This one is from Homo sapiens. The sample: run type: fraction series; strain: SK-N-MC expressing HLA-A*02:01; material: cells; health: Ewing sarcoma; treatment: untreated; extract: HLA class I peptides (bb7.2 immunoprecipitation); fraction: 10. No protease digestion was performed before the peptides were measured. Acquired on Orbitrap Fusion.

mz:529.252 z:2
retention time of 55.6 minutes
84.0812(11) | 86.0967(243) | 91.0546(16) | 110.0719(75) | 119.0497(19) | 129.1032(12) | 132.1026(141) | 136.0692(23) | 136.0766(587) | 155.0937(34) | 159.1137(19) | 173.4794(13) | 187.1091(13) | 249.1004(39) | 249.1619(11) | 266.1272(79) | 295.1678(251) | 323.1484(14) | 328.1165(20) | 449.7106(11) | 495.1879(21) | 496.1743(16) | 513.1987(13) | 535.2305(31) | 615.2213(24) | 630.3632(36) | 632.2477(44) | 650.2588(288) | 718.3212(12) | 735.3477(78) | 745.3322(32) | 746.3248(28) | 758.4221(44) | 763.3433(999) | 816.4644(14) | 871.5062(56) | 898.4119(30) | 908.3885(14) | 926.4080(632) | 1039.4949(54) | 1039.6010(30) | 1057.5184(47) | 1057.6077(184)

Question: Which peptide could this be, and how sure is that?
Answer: HQGPDDIYL
Estimated probability: 99%
Close rivals: nothing close

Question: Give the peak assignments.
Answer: 86.0967 = imm L/I; 110.0719 = imm H; 132.1026 = y(1); 136.0766 = imm Y; 249.1004 = b(2)-NH3; 266.1272 = b(2); 295.1678 = y(2); 323.1484 = b(3); 328.1165 = PDD internal; 535.2305 = b(5); 632.2477 = b(6)-H2O; 650.2588 = b(6); 735.3477 = a(7); 745.3322 = b(7)-H2O; 763.3433 = b(7); 898.4119 = a(8); 908.3885 = b(8)-H2O; 926.4080 = b(8)